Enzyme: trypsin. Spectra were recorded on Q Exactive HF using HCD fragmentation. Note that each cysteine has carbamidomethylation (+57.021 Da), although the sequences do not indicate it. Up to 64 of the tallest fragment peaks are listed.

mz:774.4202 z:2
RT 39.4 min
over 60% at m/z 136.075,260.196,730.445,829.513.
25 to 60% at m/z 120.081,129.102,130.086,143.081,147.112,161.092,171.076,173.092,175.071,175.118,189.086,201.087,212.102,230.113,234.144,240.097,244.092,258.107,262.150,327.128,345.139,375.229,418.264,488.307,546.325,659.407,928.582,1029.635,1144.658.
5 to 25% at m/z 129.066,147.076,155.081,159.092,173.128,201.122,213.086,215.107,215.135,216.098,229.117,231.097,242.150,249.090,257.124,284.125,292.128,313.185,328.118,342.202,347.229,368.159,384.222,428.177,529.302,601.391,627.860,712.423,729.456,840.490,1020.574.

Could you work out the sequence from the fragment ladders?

With m/z 774.4202 and charge 2+, the precursor has a neutral mass of 1546.826 Da.

y ions in order from the C-terminus, measured from water plus a proton (19.018):
y1 147.112: +128.094 = K
y2 234.144: +87.032 = S
y3 347.229: +113.085 = L/I
y4 418.264: +71.035 = A
y5 546.325: +128.061 = Q
y6 659.407: +113.082 = L/I
y7 730.445: +71.038 = A
y8 829.513: +99.068 = V
y9 928.582: +99.069 = V
y10 1029.635: +101.053 = T
y11 1144.658: +115.023 = D
MH+ - last y ion: 403.18 = an unresolved gap

Partial sequence: [403.18]DTVVALQALSK. Each L may be isoleucine.

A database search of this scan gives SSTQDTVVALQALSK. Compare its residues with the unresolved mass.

Gap 403.18 -> SSTQ (403.170)
Whole peptide: calculated 1546.820 Da, measured 1546.826.

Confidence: firm, 99%
Assignments:
129.102 → y1-18
130.086 → y1-17
147.076 → a2
147.112 → y1
175.071 → b2
234.144 → y2
258.107 → b3-18
313.185 → int. ALQ
327.128 → int. TQD-18
345.139 → int. TQD
347.229 → y3
384.222 → int. ALQA
418.264 → y4
529.302 → y5-17
546.325 → y5
627.860 → y12-18^2+
659.407 → y6
730.445 → y7
829.513 → y8
928.582 → y9
1029.635 → y10
1144.658 → y11